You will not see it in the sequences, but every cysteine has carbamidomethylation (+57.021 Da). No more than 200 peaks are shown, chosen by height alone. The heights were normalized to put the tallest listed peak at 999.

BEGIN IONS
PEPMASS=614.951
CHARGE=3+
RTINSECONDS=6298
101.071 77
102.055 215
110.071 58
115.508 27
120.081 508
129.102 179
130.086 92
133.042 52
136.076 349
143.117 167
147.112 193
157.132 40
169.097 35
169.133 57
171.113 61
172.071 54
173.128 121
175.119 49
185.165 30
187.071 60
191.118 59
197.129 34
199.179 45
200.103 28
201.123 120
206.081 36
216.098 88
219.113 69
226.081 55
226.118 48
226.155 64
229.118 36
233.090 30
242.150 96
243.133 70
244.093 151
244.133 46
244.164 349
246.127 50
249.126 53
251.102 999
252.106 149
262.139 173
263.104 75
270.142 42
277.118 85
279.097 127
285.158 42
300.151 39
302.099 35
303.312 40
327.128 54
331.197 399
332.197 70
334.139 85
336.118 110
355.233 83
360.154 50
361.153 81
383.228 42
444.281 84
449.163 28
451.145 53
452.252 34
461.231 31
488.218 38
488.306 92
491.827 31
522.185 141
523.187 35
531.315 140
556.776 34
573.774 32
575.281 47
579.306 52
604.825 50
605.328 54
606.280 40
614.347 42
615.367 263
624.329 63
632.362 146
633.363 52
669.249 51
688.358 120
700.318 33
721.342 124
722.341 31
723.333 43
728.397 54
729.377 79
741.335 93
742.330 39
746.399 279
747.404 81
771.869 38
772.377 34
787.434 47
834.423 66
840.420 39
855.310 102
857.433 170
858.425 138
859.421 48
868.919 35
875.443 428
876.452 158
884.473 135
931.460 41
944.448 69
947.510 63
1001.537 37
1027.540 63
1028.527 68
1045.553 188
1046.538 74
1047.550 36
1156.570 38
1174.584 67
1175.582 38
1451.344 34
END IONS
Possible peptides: {"DYGDAFEGIENTSLSPK": 0.99}
Monoisotopic mass: 1841.8319 Da
Intensity explained: 66%
Bond coverage: 15 of 16
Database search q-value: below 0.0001
Precursor neutral mass: 1841.831 Da
Ions assigned: 102.06: imm E, 120.08: imm F, 129.10: y1-H2O, 130.09: y1-NH3, 136.08: imm Y, 143.12: GI-CO internal, 147.11: y1, 171.11: GI internal, 173.13: SL-CO internal, 187.07: DA internal, 191.12: AF-CO internal, 201.12: SL internal, 216.10: NT internal, 219.11: AF internal, 226.08: EN-H2O internal, 226.16: y2-H2O, 243.13: IE internal, 244.09: EN internal, 244.16: y2, 251.10: a2, 252.11: a2 M+1, 277.12: FE internal, 279.10: b2, 331.20: y3, 332.20: y3 M+1, 334.14: DAF internal, 336.12: b3, 444.28: y4, 451.15: b4, 522.19: b5, 523.19: b5 M+1, 531.32: y5, 632.36: y6, 633.36: y6 M+1, 669.25: b6, 728.40: y7-H2O, 729.38: y7-NH3, 746.40: y7, 747.40: y7 M+1, 855.31: b8, 857.43: y8-H2O, 858.43: y8-NH3, 859.42: y8-NH3 M+1, 875.44: y8, 876.45: y8 M+1, 1027.54: y10-H2O, 1028.53: y10-NH3, 1045.55: y10, 1156.57: y11-H2O, 1174.58: y11, 1175.58: y11 M+1

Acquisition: The enzyme used for digestion was trypsin. The data were collected using HCD fragmentation.